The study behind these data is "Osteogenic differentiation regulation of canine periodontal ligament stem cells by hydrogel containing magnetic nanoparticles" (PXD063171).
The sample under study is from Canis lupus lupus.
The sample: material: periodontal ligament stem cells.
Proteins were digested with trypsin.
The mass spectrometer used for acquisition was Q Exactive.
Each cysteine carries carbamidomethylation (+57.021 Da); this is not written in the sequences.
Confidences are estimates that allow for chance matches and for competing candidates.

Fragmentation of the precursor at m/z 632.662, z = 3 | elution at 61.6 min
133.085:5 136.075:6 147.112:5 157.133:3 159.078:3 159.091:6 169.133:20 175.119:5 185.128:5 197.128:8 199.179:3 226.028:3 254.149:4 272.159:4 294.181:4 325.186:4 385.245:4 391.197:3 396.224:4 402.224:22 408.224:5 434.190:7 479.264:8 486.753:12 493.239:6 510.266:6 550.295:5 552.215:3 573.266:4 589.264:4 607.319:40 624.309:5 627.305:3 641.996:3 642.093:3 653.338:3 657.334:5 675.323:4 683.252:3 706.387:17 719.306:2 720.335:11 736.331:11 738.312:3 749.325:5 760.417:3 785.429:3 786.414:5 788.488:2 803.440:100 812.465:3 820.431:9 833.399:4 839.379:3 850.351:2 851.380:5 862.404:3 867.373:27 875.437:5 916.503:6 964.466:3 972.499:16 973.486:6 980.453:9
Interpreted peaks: 147.112 is y(1) +K | 294.181 is y(2) +F | 408.224 is y(3) +N | 479.264 is y(4) +A | 550.295 is y(5) +A | 607.319 is y(6) +G | 706.387 is y(7) +V | 803.440 is y(8) +P | 402.224 is y(8)++ | 185.128 is b(2) +LA | 589.264 is b(5) +M(ox)QE | 736.331 is b(6) +F | 867.373 is b(7) +M | 980.453 is b(8) +I | 391.197 is y(3)-NH3 | 786.414 is y(8)-NH3 | 396.224 is b(4)-CH4SO | 719.306 is b(6)-NH3 | 850.351 is b(7)-NH3 | 157.133 is a(2) | 839.379 is a(7) | 169.133 is internal-PV-CO | 197.128 is internal-PV | 254.149 is internal-PVG | 325.186 is internal-PVGA | 510.266 is internal-PVGAAN | 552.215 is internal-M(ox)QEF
Possible peptides:
1) LAM(ox)QEFMILPVGAANFK (likely, 80%)
2) LAMQEFM(ox)ILPVGAANFK (unlikely, 15%)